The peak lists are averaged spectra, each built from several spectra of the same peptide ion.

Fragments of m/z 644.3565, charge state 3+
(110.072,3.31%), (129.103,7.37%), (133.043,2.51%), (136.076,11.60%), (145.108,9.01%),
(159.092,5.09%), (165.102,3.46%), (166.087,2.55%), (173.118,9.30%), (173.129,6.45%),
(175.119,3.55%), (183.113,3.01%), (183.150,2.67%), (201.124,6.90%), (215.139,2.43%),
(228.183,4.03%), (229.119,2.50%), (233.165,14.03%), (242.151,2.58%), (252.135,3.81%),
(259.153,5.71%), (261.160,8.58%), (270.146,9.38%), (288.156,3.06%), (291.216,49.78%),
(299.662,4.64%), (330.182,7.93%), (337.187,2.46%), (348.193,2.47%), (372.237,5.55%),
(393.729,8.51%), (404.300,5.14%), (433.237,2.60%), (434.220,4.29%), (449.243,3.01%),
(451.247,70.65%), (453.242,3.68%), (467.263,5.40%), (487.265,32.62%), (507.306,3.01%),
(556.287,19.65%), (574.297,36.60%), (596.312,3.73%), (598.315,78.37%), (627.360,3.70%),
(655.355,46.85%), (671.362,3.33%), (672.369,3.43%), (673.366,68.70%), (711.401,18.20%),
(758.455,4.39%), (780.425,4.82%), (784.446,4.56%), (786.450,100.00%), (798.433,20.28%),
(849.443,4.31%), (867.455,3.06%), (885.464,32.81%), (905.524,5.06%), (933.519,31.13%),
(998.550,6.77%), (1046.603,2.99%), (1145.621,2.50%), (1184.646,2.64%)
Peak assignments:
291.216 y1
451.247 y2
598.315 y3
299.662 y3^2+
711.401 y4
798.433 y5
885.464 y6
998.550 y7
1145.621 y8
780.425 y12^2+
259.153 b1
372.237 b2
487.265 b3
574.297 b4
673.366 b5
786.450 b6
933.519 b7
1046.603 b8
433.237 y2-18
434.220 y2-17
867.455 y6-18
556.287 b4-18
655.355 b5-18
758.455 a6
905.524 a7
173.129 int. LS-28
183.113 int. LS-18
201.124 int. LS
229.119 int. LD
233.165 int. LF-28
261.160 int. LF
270.146 int. LSS-18
288.156 int. LSS
330.182 int. FLS-18
348.193 int. FLS
133.043 C(cam) immonium
145.108 intact tag
Likeliest peptide: [+144.1021]-NLDSVLFLSSLFC[+57.0215]K[+144.1021] (near certain)
Mods: an iTRAQ 4-plex tag on the N-terminus, carbamidomethylation on C13 and an iTRAQ 4-plex tag on K14 | Molecular formula: C83[13C]6H143N19[15N]2O24S | Monoisotopic mass: 1930.0478 Da | Explained intensity: 86% | Backbone bonds with an ion: 13 of 13 | From protein: Inositol-3-phosphate synthase 1 (INO1, Q8I3Y8) | Position in protein: 548-561 | Residues the ladder does not order: none

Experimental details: Sampled organism(s): Plasmodium falciparum. The experiment used HCD for fragmentation.